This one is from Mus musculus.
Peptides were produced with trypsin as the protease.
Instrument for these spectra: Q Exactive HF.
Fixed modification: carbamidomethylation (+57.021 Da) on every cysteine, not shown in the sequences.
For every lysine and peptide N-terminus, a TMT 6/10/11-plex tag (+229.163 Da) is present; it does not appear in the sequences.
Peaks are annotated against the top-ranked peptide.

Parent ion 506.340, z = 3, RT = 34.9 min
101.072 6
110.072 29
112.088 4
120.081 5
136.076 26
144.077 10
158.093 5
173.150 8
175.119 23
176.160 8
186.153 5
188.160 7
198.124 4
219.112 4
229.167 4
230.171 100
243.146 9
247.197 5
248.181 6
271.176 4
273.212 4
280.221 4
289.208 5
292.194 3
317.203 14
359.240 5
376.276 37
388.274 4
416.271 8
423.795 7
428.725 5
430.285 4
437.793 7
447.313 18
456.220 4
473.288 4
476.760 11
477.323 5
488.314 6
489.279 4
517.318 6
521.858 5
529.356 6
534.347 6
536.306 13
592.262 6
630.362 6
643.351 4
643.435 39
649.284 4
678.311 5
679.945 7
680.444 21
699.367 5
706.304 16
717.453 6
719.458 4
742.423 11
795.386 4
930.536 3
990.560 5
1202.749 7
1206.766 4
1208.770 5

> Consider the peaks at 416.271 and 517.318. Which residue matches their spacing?
Gap of 101.047 observed, consistent with residue mass 101.048 for threonine (T).

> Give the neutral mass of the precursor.
Computed: 1515.998 Da. Method: (m/z − 1.00728) × 3.

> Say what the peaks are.
- y1, 376.276
- y2, 447.313
- y4, 643.435
- b1, 317.203
- b2, 416.271
- b3, 517.318
- b4++, 437.793
- y2-NH3, 430.285
- y3-NH3, 529.356
- a1, 289.208
- a2, 388.274
- tag ion, 230.171

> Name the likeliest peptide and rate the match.
SVTKPVAK (0.99)

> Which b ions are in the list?
b1, b2, b3 and b4.

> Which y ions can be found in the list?
y1, y2 and y4.